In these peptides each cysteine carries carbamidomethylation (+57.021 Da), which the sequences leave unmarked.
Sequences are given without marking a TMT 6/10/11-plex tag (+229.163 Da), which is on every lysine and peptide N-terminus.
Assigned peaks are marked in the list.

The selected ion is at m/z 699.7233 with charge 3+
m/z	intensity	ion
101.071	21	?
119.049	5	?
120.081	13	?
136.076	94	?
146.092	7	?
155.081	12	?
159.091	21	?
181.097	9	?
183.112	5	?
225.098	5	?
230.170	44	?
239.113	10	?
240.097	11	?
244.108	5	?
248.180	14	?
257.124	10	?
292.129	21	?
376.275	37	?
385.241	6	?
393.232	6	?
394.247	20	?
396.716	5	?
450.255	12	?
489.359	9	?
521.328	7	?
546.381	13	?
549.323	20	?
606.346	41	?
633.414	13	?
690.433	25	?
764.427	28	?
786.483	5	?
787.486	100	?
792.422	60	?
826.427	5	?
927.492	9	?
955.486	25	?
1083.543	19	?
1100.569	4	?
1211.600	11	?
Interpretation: not identified
Precursor neutral mass: 2096.148 Da

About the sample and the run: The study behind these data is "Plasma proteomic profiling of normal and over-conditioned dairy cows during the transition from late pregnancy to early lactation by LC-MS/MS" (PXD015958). Sample origin: Bos taurus. Experimental condition: strain: Holstein; material: blood plasma. The digest was prepared with trypsin. Spectra were acquired on Q Exactive Plus.